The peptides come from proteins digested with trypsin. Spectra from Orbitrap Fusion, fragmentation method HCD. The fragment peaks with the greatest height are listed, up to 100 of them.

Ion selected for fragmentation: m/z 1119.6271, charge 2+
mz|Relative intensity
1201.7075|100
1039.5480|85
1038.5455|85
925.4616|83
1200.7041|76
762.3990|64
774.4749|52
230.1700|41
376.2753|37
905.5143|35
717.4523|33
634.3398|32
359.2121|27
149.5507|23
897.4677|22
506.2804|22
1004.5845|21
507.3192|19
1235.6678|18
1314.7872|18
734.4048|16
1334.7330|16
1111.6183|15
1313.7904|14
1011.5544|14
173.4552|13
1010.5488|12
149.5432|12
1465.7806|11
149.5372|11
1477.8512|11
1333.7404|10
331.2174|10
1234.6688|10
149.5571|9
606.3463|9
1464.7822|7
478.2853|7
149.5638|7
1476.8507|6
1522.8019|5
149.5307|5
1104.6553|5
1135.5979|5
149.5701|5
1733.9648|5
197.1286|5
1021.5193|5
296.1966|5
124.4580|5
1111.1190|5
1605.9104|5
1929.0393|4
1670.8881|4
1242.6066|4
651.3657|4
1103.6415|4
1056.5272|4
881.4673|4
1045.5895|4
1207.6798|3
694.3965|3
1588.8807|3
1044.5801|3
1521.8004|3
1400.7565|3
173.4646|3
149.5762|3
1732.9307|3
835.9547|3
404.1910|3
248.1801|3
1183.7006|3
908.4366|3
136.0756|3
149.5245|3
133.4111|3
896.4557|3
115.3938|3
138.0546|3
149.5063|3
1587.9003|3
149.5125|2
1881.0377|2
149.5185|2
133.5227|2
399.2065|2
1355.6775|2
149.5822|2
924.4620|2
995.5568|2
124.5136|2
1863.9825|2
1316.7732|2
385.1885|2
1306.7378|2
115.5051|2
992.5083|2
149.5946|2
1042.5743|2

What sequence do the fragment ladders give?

The uncharged mass of the precursor at m/z 1119.6271 (2+) is 2237.240 Da.

y ions, from the C-terminus, starting at water plus a proton (19.018):
y1 376.2753: +357.2575 = K(+229.16)
y2 507.3192: +131.0439 = M
y4 717.4523: +210.1331 = perhaps L/I + P (order unknown)
y5 774.4749: +57.0226 = G
y6 905.5143: +131.0394 = M
y7 1004.5845: +99.0702 = V
y8 1103.6415: +99.0570 = V
y9 1200.7041: +97.0626 = P
y10 1313.7904: +113.0863 = L/I
y11 1476.8507: +163.0603 = Y
From the last y ion up to MH+: 761.40 = a gap (residues unknown)

b series from the N-terminal end, starting value H+ (1.007):
b1 359.2121: +358.2048 = E with the terminal +229.16
b2 506.2804: +147.0683 = F
b3 634.3398: +128.0594 = Q
b4 762.3990: +128.0592 = Q
b5 925.4616: +163.0626 = Y
b6 1038.5455: +113.0839 = L/I
b7 1135.5979: +97.0524 = P
b8 1234.6688: +99.0709 = V
b9 1333.7404: +99.0716 = V
b10 1464.7822: +131.0418 = M
b11 1521.8004: +57.0182 = G

The steps fix [TMT6plex]-EFQQYLPVVMG{210.1331}MK[TMT6plex], where a mass stands for residues that they leave open. Mass does not tell L from I, so L stands for either.

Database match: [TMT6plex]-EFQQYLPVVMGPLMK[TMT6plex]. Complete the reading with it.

The gap of 210.1331 is PL, calculated 210.137.
The whole peptide comes to 2237.236 Da, against 2237.240 measured.

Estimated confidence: high, 99%
Labelled peaks:
  136.0756 immonium Y
  197.1286 internal-PV
  230.1700 intact tag
  296.1966 internal-PVV
  331.2174 a1
  359.2121 b1
  376.2753 y1
  385.1885 internal-VMGP
  399.2065 internal-MGPL
  404.1910 internal-FQQ
  478.2853 a2
  506.2804 b2
  507.3192 y2
  606.3463 a3
  634.3398 b3
  717.4523 y4
  734.4048 a4
  762.3990 b4
  774.4749 y5
  897.4677 a5
  905.5143 y6
  908.4366 b5-NH3
  925.4616 b5
  1004.5845 y7
  1010.5488 a6
  1011.5544 a6 isotope
  1021.5193 b6-NH3
  1038.5455 b6
  1039.5480 b6 isotope
  1103.6415 y8
  1111.1190 prec-NH3(2+)
  1135.5979 b7
  1200.7041 y9
  1201.7075 y9 isotope
  1234.6688 b8
  1313.7904 y10
  1314.7872 y10 isotope
  1333.7404 b9
  1334.7330 b9 isotope
  1464.7822 b10
  1465.7806 b10 isotope
  1476.8507 y11
  1521.8004 b11
  1522.8019 b11 isotope